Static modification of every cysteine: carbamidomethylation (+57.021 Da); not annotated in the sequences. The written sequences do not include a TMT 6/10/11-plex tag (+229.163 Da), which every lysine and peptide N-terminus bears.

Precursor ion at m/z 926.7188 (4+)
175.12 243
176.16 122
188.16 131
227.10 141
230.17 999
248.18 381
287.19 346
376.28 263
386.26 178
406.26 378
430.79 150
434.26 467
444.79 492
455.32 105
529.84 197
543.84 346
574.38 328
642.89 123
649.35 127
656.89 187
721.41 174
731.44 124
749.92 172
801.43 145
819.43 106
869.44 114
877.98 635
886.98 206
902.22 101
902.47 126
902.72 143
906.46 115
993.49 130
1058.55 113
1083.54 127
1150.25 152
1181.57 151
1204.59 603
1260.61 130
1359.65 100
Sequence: GFPKPTPEEGPPELNRQS[Phospho]PNSSSAAASVASR
Match confidence: highly likely
Modified residues: phosphorylation on S18 | Matched intensity: 60% | Bonds covered: 12 of 30 | Source protein: Probable E3 ubiquitin-protein ligase IRF2BPL (IRF2BPL, Q9H1B7) | Position in protein: 198-228 | Precursor neutral mass: 3702.846 Da | Peptide ends: one end was not made by the enzyme
Peak identities: 175.12 is y1 | 819.43 is y9 | 906.46 is y10 | 993.49 is y11 | 1204.59 is y13 | 287.19 is b1 | 434.26 is b2 | 444.79 is b4^2 | 543.84 is b6^2 | 656.89 is b8^2 | 721.41 is b9^2 | 749.92 is b10^2 | 1260.61 is y25-H3PO4^2 | 1359.65 is y27-H3PO4^2 | 406.26 is a2 | 902.22 is precursor-H3PO4^4 | 227.10 is PE internal | 455.32 is PK internal | 230.17 is tag ion | 902.47 is precursor-H3PO4^4 iso1 | 902.72 is precursor-H3PO4^4 iso2

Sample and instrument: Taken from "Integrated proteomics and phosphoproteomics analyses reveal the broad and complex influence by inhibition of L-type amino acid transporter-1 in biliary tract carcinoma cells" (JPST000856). Sample origin: Homo sapiens. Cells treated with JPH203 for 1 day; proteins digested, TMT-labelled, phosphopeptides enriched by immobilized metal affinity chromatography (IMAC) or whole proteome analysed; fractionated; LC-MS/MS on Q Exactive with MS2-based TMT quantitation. Conditions of this sample: strain: KKU-213; material: biliary tract cancer cells; extract: IMAC phosphopeptide enrichment. Protease for the digest: trypsin. MS instrument: Q Exactive.